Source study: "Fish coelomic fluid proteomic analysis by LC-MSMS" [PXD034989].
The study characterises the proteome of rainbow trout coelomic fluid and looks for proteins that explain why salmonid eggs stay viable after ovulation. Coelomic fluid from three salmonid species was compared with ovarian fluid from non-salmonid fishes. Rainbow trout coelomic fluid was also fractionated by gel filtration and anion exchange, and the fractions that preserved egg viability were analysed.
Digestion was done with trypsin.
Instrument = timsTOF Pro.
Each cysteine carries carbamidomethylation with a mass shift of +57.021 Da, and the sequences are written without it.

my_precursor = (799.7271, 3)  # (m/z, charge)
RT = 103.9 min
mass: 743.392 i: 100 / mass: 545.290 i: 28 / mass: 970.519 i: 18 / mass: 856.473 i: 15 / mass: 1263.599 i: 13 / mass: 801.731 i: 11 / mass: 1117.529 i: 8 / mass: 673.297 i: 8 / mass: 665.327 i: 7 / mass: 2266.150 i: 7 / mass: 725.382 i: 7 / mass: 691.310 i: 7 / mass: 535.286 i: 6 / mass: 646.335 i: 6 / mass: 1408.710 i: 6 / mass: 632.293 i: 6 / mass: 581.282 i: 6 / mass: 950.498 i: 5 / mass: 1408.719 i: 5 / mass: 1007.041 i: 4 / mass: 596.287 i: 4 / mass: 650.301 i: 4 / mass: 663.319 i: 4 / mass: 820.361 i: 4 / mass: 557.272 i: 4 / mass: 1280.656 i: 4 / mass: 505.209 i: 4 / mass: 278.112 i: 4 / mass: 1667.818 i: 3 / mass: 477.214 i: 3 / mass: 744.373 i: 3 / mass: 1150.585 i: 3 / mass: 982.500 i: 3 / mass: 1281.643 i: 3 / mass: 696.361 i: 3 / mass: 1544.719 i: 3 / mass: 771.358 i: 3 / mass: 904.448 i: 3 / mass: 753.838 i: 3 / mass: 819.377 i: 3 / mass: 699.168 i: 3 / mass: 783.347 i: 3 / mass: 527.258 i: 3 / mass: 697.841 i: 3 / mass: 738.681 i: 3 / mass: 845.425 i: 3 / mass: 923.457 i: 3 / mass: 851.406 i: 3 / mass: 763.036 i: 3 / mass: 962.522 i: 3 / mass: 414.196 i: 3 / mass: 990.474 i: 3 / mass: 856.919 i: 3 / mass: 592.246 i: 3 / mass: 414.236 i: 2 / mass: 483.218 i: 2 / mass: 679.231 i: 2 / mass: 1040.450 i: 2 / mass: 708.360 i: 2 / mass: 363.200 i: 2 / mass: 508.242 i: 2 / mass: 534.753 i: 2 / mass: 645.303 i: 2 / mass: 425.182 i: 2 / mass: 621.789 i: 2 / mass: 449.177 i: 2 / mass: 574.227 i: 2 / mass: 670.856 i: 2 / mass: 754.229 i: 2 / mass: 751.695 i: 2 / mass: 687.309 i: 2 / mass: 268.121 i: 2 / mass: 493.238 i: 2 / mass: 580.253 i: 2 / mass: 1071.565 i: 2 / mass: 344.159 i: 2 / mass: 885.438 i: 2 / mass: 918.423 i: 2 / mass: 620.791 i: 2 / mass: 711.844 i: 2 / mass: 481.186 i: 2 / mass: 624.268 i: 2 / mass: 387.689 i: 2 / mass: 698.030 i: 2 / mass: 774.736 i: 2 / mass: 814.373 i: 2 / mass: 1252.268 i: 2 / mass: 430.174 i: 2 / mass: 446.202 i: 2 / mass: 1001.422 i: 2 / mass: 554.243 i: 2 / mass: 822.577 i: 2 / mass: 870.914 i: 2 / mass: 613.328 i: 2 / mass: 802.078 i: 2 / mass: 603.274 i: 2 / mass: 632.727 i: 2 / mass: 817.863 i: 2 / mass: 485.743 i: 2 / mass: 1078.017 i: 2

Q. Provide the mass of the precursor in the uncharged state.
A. By the relation M = (m/z − 1.00728) × 3, M is 2396.159 Da.

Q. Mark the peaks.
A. 545.29: y5, 646.34: y6, 743.39: y7, 856.47: y8, 970.52: y9, 1280.66: y11, 1408.71: y12, 505.21: b5, 592.25: b6, 691.31: b7, 819.38: b8, 918.42: b9, 1117.53: b11, 725.38: y7-H2O, 363.20: y7-H2O^2+, 845.43: y15-NH3^2+, 574.23: b6-H2O, 673.30: b7-H2O, 477.21: a5, 278.11: internal YN, 414.24: internal VSVQ, 425.18: internal FYN

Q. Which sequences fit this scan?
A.
- GSTCVSVQVAQFYNIPTPTEAK: secure, 99%

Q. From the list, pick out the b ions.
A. b5, b6, b7, b8, b9 and b11.

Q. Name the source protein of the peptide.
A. Alpha-2-macroglobulin-like isoform X4 (LOC109103357, A0A9Q9X523, Cyprinus carpio), residues 1292 to 1313 (shared; other genes: 20).